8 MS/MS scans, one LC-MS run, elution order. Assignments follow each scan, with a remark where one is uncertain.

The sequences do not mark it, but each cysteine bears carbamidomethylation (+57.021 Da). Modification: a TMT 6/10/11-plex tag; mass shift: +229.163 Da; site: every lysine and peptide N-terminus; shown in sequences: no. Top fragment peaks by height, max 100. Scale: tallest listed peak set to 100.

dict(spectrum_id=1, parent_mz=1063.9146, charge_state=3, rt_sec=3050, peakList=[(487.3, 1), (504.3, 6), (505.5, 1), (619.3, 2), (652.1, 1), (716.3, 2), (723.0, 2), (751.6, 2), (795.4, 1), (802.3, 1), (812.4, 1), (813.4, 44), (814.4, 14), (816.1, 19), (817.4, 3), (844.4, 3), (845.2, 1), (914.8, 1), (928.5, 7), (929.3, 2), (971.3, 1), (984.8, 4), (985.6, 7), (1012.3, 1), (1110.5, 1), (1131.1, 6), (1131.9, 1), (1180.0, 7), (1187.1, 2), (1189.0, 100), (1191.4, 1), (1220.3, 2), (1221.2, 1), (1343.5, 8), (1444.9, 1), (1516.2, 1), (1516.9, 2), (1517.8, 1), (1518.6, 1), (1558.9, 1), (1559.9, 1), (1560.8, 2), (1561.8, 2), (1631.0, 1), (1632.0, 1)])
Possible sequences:
- KNDKEAAGEGPALYEDPPDQK picked at isotope +1	80%
- KN(deam)DKEAAGEGPALYEDPPDQK	15%
Either deamidation, or the instrument picked a heavier isotope.
Matched peaks under the best match:
- 1189.0: b16 2+
- 813.4: y5
- 816.1: b9 2+
- 814.4: y5 M+1
- 1343.5: b19 2+
- 504.3: y2
- 1131.1: b15 2+
- 619.3: y3
- 1187.1: y18 2+
- 723.0: b7 2+
- 505.5: y2 M+1

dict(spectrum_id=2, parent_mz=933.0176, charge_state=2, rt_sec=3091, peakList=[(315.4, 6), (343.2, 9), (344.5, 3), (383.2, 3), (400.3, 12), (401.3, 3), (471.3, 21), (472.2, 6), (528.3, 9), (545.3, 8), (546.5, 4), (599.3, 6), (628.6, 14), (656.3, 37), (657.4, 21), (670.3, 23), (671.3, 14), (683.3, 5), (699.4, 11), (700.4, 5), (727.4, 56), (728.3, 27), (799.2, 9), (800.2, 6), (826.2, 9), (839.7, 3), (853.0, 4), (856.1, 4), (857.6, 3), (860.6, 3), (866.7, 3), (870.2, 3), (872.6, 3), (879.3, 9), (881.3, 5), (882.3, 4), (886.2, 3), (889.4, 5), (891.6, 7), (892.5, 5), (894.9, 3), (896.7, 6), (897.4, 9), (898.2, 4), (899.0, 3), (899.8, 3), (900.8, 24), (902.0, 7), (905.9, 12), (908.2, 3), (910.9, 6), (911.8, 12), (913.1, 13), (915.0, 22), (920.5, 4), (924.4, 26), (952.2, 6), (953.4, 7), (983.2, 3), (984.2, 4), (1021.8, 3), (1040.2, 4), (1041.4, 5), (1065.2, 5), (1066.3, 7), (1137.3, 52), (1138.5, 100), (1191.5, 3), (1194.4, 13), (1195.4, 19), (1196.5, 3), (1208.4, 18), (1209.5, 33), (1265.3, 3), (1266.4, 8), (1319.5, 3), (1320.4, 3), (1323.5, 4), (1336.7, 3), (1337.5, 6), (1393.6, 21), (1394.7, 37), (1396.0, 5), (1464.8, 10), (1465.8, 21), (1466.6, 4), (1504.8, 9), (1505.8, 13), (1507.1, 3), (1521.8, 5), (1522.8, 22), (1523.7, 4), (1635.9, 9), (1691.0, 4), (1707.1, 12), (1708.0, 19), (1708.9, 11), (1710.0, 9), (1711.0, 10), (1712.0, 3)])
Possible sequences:
- LQGQAPGALEAGAAPAGR picked at isotope +1	90%
- LQ(deam)GQAPGALEAGAAPAGR	5%
Either deamidation, or the instrument picked a heavier isotope.
Matched peaks under the best match:
- 727.4: b5
- 1137.3: y13
- 656.3: b4
- 728.3: b5 M+1
- 670.3: y8
- 1393.6: y16 or b13
- 471.3: b2 or y5
- 1208.4: y14
- 1194.4: b10
- 400.3: y4 or y9 2+
- 699.4: a5
- 1464.8: b14
- 528.3: b3
- 799.2: y9
- 343.2: b1
- 599.3: y7
- 1521.8: y17
- 881.3: b7
- 1191.5: y14-NH3
- 383.2: y4-NH3
- 1336.7: y15

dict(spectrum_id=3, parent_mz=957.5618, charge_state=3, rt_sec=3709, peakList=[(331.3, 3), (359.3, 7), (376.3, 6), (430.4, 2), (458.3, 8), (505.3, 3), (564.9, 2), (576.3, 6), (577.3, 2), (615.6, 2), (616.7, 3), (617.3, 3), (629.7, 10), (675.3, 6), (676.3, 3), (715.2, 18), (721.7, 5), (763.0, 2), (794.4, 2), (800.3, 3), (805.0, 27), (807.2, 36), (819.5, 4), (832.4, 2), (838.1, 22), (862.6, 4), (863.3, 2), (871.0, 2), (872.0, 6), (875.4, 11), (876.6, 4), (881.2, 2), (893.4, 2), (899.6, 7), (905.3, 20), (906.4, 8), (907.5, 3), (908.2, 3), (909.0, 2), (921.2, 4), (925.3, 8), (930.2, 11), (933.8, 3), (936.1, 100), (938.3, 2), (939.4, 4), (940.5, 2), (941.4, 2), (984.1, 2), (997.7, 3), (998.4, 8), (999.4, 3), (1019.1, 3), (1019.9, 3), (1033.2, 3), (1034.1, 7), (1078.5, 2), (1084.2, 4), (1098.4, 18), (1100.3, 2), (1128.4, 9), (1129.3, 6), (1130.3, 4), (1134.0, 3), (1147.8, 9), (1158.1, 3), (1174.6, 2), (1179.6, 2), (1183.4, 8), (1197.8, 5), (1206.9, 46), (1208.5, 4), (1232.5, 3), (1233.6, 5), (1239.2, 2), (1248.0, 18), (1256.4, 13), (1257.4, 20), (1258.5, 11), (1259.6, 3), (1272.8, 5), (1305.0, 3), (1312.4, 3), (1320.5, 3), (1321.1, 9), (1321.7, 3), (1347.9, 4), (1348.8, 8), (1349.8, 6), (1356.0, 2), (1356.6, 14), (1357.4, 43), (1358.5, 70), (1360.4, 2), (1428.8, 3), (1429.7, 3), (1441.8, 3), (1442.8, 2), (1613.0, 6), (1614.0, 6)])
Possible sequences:
- EVPSKEEPSPVKAEVAEK picked at isotope +1	99%
Matched peaks:
- 936.1: y13 2+
- 1206.9: y16 2+
- 807.2: y11 2+
- 838.1: y17 3+
- 1257.4: b7
- 1098.4: b14 2+
- 715.2: y9 2+
- 1248.0: b17 2+
- 1256.4: y17 2+
- 875.4: y6
- 1258.5: b7 M+1
- 629.7: b7 2+
- 1128.4: b6
- 1147.8: b15 2+
- 998.4: b12 2+
- 675.3: y4
- 1129.3: b6 M+1
- 1232.5: y7
- 1429.7: y9 M+1
- 676.3: y4 M+1
- 1428.8: y9
- 1158.1: y15 2+

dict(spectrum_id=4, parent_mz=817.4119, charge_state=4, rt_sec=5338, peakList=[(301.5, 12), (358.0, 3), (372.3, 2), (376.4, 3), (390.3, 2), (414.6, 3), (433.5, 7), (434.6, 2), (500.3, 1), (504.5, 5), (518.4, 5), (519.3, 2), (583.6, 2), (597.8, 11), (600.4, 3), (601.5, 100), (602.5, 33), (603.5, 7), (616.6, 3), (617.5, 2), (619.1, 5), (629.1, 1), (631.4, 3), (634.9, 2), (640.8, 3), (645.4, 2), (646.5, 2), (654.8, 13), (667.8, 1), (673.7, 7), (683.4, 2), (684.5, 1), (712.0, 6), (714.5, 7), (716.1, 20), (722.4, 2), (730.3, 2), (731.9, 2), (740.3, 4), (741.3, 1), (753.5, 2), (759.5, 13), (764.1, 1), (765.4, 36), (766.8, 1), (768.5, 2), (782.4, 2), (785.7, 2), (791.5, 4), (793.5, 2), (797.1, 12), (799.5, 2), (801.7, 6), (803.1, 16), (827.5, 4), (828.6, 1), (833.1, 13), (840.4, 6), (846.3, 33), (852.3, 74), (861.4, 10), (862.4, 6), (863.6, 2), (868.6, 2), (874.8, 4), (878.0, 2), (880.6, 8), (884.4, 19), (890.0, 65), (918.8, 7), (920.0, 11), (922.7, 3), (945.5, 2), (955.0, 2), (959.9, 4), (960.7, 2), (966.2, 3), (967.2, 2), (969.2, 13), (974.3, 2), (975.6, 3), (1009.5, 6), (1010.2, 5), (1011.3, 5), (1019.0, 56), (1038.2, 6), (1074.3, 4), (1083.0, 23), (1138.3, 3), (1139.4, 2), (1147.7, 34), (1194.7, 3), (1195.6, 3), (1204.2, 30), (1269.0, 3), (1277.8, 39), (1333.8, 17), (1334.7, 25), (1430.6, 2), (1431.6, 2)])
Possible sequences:
- GGPPGQFHDN(deam)ANGGQNGTVQEIM(ox)IPAGK	50%
- GGPPGQFHDNAN(deam)GGQNGTVQEIM(ox)IPAGK	35%
- GGPPGQ(deam)FHDNANGGQNGTVQEIM(ox)IPAGK	10%
Same sequence; the site is what is uncertain.
Matched peaks under the best match:
- 601.5: y4
- 890.0: b16 2+
- 602.5: y4 M+1
- 1333.8: b24 2+
- 654.8: b11 2+
- 833.1: b15 2+
- 969.2: b18 2+
- 301.5: y4 2+
- 861.4: y6
- 714.5: y5
- 862.4: y6 M+1
- 740.3: b13 2+
- 376.4: y1

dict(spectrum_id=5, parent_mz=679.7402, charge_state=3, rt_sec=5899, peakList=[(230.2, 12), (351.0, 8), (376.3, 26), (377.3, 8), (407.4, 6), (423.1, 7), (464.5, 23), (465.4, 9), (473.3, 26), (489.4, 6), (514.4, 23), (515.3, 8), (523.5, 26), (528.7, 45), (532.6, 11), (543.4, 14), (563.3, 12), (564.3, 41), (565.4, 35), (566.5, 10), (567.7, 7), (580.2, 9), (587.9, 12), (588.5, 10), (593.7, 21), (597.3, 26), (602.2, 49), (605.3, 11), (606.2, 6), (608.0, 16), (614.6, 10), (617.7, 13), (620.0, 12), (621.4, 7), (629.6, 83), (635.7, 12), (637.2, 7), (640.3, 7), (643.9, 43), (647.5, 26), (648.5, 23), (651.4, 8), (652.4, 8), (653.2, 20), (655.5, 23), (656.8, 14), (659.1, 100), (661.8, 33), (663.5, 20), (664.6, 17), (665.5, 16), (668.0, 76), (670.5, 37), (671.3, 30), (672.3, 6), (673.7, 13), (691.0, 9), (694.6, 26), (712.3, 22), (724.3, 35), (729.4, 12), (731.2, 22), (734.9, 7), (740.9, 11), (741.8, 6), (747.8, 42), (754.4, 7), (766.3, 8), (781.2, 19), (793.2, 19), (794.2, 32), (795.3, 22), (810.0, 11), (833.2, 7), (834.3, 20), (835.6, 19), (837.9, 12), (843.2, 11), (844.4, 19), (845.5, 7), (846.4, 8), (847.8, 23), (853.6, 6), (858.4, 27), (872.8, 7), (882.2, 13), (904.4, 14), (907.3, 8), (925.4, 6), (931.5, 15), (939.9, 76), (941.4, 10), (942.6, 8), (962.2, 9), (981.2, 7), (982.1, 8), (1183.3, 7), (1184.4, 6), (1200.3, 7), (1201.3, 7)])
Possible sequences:
- LKINQFYGAPTAVR picked at isotope +1	99%
Matched peaks:
- 602.2: b6 2+
- 528.7: b5 2+
- 747.8: b9 2+
- 464.5: b4 2+
- 847.8: y13 2+
- 712.3: b8 2+
- 834.3: y8
- 931.5: b13 2+
- 543.4: y5
- 882.2: b12 2+
- 673.7: parent-H2O 3+
- 351.0: b2 2+
- 846.4: b11 2+
- 407.4: b3 2+

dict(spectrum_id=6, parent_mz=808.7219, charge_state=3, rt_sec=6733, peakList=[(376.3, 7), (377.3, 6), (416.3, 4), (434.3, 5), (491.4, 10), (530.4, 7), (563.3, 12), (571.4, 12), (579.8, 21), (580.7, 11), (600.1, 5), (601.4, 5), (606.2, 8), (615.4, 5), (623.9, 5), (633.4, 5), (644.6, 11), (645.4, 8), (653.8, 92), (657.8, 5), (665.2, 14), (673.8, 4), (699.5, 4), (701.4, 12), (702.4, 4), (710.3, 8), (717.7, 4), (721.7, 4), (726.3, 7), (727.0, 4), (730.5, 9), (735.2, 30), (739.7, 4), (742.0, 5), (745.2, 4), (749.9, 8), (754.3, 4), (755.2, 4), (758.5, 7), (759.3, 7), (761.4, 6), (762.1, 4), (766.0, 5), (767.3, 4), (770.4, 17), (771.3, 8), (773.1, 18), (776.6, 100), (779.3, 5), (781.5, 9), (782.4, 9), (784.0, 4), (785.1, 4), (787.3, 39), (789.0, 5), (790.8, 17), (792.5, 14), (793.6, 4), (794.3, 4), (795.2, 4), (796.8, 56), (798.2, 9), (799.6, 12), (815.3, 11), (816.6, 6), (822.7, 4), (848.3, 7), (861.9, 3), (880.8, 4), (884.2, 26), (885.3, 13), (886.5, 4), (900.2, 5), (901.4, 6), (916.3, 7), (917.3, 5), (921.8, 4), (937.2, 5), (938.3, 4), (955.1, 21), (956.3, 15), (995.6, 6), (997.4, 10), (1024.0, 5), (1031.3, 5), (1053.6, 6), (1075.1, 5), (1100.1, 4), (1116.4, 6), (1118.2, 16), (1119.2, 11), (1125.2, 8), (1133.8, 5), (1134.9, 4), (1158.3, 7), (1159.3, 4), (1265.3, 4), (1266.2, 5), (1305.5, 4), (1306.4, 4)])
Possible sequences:
- FNPLNTNQFYASSM(ox)EGTTR picked at isotope +1	98%
Matched peaks:
- 653.8: b9 2+
- 787.3: a5
- 735.2: b10 2+
- 884.2: y8
- 579.8: b8 2+
- 955.1: y9
- 770.4: b11 2+
- 1118.2: y10
- 885.3: y8 M+1
- 563.3: y5
- 701.4: b4
- 1119.2: y10 M+1
- 815.3: b5
- 798.2: b5-NH3
- 710.3: y6
- 916.3: b6
- 917.3: b6 M+1
- 1265.3: y11
- 1305.5: b9
- 1306.4: b9 M+1
- 702.4: b4 M+1

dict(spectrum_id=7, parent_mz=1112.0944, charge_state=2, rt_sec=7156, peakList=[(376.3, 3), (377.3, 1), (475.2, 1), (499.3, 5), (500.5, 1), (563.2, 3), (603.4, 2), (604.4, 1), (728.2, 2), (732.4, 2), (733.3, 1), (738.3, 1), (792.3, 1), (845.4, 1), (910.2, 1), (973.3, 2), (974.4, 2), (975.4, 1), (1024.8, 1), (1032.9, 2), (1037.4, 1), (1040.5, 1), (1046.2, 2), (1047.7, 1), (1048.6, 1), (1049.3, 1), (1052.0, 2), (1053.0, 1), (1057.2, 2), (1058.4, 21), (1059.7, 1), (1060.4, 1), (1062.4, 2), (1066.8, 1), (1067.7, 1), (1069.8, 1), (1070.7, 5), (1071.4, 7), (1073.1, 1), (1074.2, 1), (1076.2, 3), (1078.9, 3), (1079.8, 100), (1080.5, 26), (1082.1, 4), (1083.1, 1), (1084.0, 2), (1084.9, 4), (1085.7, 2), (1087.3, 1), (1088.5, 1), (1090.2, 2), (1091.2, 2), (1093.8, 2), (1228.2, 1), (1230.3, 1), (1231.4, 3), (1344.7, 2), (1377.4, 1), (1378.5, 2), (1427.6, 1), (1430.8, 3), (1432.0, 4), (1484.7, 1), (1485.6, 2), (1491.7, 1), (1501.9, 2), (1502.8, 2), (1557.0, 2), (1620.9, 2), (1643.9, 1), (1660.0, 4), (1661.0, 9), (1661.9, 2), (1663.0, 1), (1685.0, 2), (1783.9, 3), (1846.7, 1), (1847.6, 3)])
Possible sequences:
- M(ox)ADSAASLEQ(deam)QLEQVK	35%
- M(ox)ADSAASLEQQ(deam)LEQVK	35%
- M(ox)ADSAASLEQQLEQVK picked at isotope +1	15%
Either deamidation, or the instrument picked a heavier isotope.
Matched peaks under the best match:
- 1661.0: y13
- 1432.0: y10
- 563.2: b3
- 376.3: y1
- 603.4: y3
- 1502.8: y11
- 1661.9: y13 M+1
- 604.4: y3 M+1

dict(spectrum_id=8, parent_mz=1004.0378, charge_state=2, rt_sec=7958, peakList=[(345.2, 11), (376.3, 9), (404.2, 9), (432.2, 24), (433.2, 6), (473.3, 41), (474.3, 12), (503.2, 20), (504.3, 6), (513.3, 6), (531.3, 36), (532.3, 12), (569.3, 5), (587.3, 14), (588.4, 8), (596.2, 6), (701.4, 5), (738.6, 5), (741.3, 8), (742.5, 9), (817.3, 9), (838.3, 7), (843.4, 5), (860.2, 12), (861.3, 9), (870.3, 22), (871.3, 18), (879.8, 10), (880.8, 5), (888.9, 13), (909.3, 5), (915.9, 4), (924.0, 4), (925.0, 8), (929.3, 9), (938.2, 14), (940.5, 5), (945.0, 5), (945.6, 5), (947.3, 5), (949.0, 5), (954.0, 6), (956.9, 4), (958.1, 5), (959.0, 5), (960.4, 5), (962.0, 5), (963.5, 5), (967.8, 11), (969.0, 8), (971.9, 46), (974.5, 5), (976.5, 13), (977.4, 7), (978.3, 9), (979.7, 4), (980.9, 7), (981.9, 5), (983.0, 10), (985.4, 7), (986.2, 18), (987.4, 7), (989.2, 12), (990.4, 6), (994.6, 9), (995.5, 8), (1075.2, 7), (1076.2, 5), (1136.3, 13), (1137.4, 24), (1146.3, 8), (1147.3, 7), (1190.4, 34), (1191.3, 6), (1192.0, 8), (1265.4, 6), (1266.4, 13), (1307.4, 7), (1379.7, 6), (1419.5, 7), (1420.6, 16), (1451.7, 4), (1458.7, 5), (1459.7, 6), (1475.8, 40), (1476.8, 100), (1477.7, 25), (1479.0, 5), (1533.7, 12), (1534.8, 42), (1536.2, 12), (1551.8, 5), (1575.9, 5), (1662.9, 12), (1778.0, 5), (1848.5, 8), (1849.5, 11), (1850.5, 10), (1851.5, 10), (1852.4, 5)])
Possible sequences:
- DSVPLEFECIN(deam)PK	85%
- DSVPLEFECINPK picked at isotope +1	5%
Either deamidation, or the instrument picked a heavier isotope.
Matched peaks under the best match:
- 1476.8: y10
- 1534.8: b11
- 473.3: y2
- 531.3: b3
- 1477.7: y10 M+1
- 1137.4: y7
- 432.2: b2
- 870.3: b6
- 503.2: a3
- 1266.4: y8
- 1662.9: y12
- 532.3: b3 M+1
- 474.3: y2 M+1
- 345.2: b1
- 404.2: a2
- 376.3: y1
- 741.3: b5
- 1419.5: b10
- 513.3: b3-H2O
- 1459.7: y10-NH3
- 433.2: b2 M+1
- 1379.7: y9
- 1575.9: y11
- 1458.7: y10-H2O
- 843.4: y5-H2O
- 701.4: y4
- 569.3: y7 2+

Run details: Biological source: Homo sapiens. The sample: run type: fraction series; material: hiPSC-derived pancreatic endocrine cells and adult pancreatic islets (mixed in TMT pool); extract: basic pH reversed-phase peptide fraction. Protease used: trypsin. The peptide ions were fragmented by CID; the mass spectrometer was Orbitrap Fusion. Fragment tolerance: 0.5 m/z.